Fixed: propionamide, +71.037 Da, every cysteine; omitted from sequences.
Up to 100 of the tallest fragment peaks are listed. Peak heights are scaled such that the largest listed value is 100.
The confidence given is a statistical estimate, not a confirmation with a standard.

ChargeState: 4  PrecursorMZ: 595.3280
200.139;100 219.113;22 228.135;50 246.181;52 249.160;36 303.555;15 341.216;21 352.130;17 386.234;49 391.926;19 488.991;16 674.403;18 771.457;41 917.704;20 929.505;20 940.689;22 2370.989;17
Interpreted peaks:
| m/z | ion |
|---|---|
| 200.139 | a2+ |
| 246.181 | y2+ |
| 228.135 | b2+ |
| 386.234 | y7++ |
| 771.457 | y7+ |
| 341.216 | b3+ |
| 929.505 | y17-NH3++ |
| 674.403 | y6+ |
Best candidate: NILYMASETIKELTPSLLDVK (fairly high)
Modified residues: none | Molecular formula: C107H180N24O34S | Mass error: +0.6 ppm | Share of listed intensity explained: 66% | Measured neutral mass: 2377.283 Da

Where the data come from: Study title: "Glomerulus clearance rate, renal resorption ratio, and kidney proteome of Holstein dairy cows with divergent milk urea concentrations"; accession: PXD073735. Origin (species): Bos taurus. Conditions of this sample: strain: German Holstein; material: kidney cortex and medulla; medium: total mixed ration, 15% crude protein. Proteins were subjected to digestion with trypsin. The measurements were made on Q Exactive HF.